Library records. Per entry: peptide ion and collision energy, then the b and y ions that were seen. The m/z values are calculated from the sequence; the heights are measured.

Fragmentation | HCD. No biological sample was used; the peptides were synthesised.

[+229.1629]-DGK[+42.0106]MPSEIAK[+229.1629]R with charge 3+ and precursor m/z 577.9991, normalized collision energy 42
175.119 46 y1
286.666 7 b3++
302.211 5 y3++
345.197 20 b1
358.753 32 y4++
402.219 8 b2
423.274 3 y5++
466.790 3 y6++
515.316 26 y7++
532.377 3 y2
572.324 100 b3
580.837 9 y8++
603.414 8 y3
665.889 4 y9++
694.400 33 y10++
703.365 59 b4
716.498 9 y4
845.541 4 y5
887.449 5 b6
932.573 10 y6
1016.492 16 b7
1029.625 44 y7
1160.666 10 y8

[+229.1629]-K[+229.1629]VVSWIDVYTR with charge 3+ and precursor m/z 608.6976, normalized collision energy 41
175.119 29 y1
276.167 4 y2
294.218 18 b1++
343.752 21 b2++
393.286 20 b3++
436.802 23 b4++
439.230 8 y3
529.842 18 b5++
538.298 63 y4
586.384 5 b6++
587.428 10 b1
643.897 100 b7++
653.325 18 y5
686.497 5 b2
693.431 6 b8++
766.409 12 y6
785.565 4 b3
825.487 2 b10++
872.597 7 b4
952.489 9 y7
1039.521 23 y8
1138.589 11 y9
1237.658 11 y10
1286.787 6 b7

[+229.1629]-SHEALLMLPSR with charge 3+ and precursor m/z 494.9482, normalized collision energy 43
175.119 23 y1
180.106 2 y3++
227.634 31 b2++
262.151 4 y2
292.156 100 b3++
317.202 19 b1
327.674 83 b4++
359.204 37 y3
384.216 9 b5++
454.261 68 b2
472.288 22 y4
583.304 32 b3
603.328 35 y5
654.341 33 b4
716.412 20 y6
767.425 10 b5
829.496 5 y7
880.509 1 b6
900.534 2 y8